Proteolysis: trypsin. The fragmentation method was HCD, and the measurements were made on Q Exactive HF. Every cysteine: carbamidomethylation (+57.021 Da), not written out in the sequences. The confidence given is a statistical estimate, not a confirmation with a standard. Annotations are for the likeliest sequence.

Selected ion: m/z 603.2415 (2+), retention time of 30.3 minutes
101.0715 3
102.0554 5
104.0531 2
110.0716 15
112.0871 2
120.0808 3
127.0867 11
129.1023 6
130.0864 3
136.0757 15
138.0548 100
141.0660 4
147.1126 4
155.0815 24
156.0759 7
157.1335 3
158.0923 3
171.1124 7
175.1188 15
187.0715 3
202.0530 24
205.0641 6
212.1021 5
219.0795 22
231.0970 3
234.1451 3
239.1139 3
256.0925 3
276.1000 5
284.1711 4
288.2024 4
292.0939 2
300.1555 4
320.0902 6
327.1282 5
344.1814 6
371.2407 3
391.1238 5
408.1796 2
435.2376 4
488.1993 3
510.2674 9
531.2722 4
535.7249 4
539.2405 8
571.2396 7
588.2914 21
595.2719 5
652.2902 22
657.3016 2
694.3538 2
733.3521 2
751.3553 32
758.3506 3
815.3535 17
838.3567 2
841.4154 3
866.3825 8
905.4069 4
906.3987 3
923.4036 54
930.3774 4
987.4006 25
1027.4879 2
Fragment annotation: 175.1188 -> y1; 288.2024 -> y2; 435.2376 -> y3; 595.2719 -> y4; 652.2902 -> y5; 815.3535 -> y6; 408.1796 -> y6++; 930.3774 -> y7; 987.4006 -> y8; 219.0795 -> b2; 276.1000 -> b3; 391.1238 -> b4; 158.0923 -> y1-NH3; 371.2407 -> y3-CH4SO; 531.2722 -> y4-CH4SO; 588.2914 -> y5-CH4SO; 751.3553 -> y6-CH4SO; 866.3825 -> y7-CH4SO; 923.4036 -> y8-CH4SO; 155.0815 -> b2-CH4SO; 212.1021 -> b3-CH4SO; 327.1282 -> b4-CH4SO; 571.2396 -> prec-CH4SO++; 320.0902 -> int(M[Oxidation]GD); 104.0531 -> immonium M; 112.0871 -> immonium R-NH3; 136.0757 -> immonium Y
Hits:
* AM[Oxidation]GDYGCM[Oxidation]LR - 99%
Modifications: oxidation on M2 and oxidation on M8 | Chemical formula: C47H76N14O17S3 | Monoisotopic mass: 1204.4675 Da | Precursor error: +0.8 ppm | Bonds covered: 8 of 9 | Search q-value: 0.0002 | Residues the ladder does not order: A1-M2